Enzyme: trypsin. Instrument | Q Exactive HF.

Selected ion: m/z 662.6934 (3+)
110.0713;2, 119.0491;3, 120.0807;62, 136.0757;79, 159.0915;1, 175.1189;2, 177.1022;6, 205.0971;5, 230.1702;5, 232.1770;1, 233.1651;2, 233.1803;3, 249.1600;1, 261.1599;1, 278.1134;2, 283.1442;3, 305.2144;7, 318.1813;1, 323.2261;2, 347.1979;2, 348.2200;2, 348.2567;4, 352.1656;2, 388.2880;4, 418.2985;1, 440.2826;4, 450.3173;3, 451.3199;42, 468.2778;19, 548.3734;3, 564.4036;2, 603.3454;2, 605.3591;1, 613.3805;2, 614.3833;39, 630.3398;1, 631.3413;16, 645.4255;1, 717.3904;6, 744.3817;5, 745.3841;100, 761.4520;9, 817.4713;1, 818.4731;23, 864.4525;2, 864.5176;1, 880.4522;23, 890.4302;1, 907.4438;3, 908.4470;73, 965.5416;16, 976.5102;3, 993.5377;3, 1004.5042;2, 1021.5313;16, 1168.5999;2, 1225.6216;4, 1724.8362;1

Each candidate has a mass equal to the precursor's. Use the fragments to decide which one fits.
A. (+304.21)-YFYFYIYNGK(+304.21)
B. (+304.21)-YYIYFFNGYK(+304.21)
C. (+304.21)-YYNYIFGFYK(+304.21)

Option C. How many b and y ions does each candidate match? 2 for A, 4 for B and 12 for C.

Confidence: very strong
Ions assigned: 120.0807 [Imm-F], 136.0757 [Imm-Y], 177.1022 [int(FG-CO)], 205.0971 [int(FG)], 233.1651 [int(IF-CO)], 261.1599 [int(IF)], 278.1134 [int(YN)], 305.2144 [whole tag], 318.1813 [int(IFG)], 352.1656 [int(FGF)], 440.2826 [a1], 451.3199 [y1], 468.2778 [b1], 603.3454 [a2], 614.3833 [y2], 631.3413 [b2], 717.3904 [a3], 745.3841 [b3], 761.4520 [y3], 818.4731 [y4], 880.4522 [a4], 890.4302 [b4-H2O], 908.4470 [b4], 965.5416 [y5], 993.5377 [precursor²⁺], 1004.5042 [b5-NH3], 1021.5313 [b5], 1168.5999 [b6], 1225.6216 [b7]